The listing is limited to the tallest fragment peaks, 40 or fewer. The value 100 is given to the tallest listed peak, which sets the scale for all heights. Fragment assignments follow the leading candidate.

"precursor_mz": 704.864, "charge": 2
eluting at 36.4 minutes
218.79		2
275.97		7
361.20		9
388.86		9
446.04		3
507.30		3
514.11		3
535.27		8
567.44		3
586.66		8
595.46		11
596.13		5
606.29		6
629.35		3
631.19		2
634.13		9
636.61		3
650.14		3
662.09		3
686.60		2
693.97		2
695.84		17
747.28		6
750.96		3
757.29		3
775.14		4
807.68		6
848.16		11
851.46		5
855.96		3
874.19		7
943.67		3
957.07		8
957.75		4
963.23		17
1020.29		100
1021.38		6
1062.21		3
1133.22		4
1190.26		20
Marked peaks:
1020.29: y9
631.19: y11^2+
874.19: b8-NH3
361.20: a3
388.86: y3 or b3
695.84: precursor-H2O^2+
1021.38: y9 13C
Possible identities:
  M(ox)KIWGTSAELEK - very likely, 95%
Calculated monoisotopic mass: 1407.7068 Da
Explained intensity: 45%
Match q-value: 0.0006
From protein: ATP-binding cassette subfamily B protein (C8U37_10919, A0A2T5IKA6)
Residues whose order the peaks leave open: K2-I3, W4-K12

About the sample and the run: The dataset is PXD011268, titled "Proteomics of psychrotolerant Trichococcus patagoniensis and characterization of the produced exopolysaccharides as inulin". The specimen is from Trichococcus patagoniensis. Sample details: strain: DSM 18806T; material: cells; treatment: growth at 0 °C; extract: French press lysate, in-gel tryptic digest; fraction: gel slice d. Cleavage enzyme: trypsin. Fragment spectra were generated by CID and measured on LTQ Orbitrap. The fragment scans are low resolution (about ±0.5 m/z).